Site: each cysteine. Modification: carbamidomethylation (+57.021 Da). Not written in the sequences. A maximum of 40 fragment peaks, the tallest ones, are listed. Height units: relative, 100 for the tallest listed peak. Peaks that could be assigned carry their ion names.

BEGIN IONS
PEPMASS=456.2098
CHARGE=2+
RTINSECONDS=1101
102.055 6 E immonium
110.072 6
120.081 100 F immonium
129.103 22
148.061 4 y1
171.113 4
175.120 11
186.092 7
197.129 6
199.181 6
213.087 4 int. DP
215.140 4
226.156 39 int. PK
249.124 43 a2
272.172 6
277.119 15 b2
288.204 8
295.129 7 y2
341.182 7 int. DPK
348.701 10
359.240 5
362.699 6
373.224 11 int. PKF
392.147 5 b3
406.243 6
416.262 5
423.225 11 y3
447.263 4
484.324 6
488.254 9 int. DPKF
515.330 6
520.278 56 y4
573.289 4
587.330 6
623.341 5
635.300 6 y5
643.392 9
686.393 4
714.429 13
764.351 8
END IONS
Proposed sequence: FEDPKFE (high, 98%)
Modified residues: none
Calculated monoisotopic mass: 910.4072 Da
Precursor error: -2.4 ppm
Explained intensity: 65%
Cleavages seen: 5 of 6
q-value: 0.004
Organism: Homo sapiens
Cleavage: one end was not made by the enzyme
Residues whose order the peaks leave open: F1-E2

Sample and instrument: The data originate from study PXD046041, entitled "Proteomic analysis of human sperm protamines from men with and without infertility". The sample analysed here came from Homo sapiens. The enzyme used for digestion was trypsin. Note that the instrument was Orbitrap Fusion Lumos.